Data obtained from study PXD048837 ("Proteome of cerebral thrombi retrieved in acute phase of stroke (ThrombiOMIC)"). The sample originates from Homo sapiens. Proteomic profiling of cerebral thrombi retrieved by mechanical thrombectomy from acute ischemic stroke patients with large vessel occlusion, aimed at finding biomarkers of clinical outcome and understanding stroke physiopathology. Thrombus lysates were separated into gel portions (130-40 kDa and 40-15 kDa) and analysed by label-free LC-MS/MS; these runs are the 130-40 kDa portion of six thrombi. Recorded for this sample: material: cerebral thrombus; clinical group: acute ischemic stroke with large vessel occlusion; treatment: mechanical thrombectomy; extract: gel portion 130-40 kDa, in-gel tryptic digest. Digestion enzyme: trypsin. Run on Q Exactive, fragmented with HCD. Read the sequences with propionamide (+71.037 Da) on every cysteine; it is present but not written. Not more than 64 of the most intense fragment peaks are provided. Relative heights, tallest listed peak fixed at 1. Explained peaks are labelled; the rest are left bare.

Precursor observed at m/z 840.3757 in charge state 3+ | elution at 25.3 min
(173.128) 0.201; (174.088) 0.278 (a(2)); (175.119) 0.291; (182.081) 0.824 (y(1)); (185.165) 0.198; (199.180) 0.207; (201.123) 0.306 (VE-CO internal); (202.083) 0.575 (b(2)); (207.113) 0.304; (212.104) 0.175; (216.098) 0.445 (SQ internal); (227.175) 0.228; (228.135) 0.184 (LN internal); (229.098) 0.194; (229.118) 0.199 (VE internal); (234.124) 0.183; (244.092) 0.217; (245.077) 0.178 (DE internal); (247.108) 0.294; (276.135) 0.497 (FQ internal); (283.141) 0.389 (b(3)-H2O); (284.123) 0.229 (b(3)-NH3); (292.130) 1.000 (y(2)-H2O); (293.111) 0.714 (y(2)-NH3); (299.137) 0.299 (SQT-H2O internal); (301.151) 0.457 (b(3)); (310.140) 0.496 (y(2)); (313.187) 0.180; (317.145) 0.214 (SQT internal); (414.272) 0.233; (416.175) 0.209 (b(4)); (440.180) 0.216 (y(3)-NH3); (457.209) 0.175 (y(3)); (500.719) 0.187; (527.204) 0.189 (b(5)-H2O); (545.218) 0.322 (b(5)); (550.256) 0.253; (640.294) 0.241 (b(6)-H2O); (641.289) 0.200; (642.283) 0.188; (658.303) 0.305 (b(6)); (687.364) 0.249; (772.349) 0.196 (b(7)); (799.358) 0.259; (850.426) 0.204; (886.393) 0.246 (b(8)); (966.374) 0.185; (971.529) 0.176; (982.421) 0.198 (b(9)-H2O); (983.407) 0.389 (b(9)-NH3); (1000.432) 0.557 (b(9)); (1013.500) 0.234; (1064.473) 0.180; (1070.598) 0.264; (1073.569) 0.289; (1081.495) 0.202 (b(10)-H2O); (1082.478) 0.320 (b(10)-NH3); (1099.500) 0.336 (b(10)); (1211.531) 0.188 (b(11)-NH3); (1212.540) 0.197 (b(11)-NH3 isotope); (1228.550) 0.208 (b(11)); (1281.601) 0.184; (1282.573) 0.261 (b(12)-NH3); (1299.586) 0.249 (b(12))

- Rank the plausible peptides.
  #1 NSVDELNNNVEAVSQTSSSSFQY: confident

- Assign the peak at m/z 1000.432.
  The annotation at m/z 1000.432 is b(9), which stands for the first 9 residues (NSVDELNNN), charge 1+.